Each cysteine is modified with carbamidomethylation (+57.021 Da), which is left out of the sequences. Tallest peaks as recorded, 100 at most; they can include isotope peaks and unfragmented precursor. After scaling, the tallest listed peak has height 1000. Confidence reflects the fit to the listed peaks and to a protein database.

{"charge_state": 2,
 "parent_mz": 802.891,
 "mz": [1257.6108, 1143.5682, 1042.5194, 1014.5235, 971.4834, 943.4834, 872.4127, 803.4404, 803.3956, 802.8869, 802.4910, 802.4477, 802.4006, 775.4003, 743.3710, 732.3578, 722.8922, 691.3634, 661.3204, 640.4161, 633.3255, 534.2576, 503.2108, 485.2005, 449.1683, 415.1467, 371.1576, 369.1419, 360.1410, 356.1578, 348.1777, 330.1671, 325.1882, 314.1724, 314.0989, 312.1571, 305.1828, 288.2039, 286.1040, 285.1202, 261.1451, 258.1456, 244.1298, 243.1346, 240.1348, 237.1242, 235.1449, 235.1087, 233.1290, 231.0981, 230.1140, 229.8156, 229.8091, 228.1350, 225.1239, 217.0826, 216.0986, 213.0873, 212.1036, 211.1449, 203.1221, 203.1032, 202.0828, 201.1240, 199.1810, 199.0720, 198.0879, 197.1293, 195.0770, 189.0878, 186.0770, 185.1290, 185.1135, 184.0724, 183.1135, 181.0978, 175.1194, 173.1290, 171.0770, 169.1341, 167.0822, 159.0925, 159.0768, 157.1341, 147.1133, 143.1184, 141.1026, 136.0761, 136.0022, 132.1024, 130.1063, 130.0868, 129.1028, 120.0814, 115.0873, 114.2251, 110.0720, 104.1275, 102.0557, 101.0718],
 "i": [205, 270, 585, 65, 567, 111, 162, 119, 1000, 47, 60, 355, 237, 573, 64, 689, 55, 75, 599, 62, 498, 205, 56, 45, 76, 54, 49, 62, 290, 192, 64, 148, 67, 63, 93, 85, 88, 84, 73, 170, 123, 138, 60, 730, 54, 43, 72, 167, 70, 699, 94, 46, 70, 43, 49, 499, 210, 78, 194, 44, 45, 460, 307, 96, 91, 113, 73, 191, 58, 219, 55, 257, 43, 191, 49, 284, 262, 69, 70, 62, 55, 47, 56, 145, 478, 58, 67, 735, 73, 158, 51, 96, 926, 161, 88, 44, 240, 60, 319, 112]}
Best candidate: TEELNREVATNSEL
Posterior probability: 0.99
Lower-ranked matches: none
Modified residues: none; Elemental formula: C65H109N19O28; Monoisotopic mass: 1603.7689 Da; Intensity explained: 27%; Bond coverage: 10 of 13; Cleavage: one end was not made by the enzyme; Order not fixed by the main ion series: T1-E2, L4-R6
Fragment matches: 102.06 [imm. E]; 132.10 [y1]; 203.10 [a2]; 213.09 [b2-H2O]; 231.10 [b2]; 243.13 [y2-H2O]; 261.15 [y2]; 330.17 [y3-H2O]; 348.18 [y3]; 360.14 [b3]; 743.37 [b6]; 872.41 [b7]; 943.48 [a8]; 971.48 [b8]; 1014.52 [a9]; 1042.52 [b9]; 1143.57 [b10]; 1257.61 [b11]

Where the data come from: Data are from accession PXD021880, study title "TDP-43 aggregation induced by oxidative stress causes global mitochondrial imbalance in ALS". Taxonomy: Mus musculus. The digesting enzyme was trypsin. Acquisition was done on Q Exactive HF. The peak lists were processed by MaxQuant, which moves fragments of known charge to their 1+ m/z.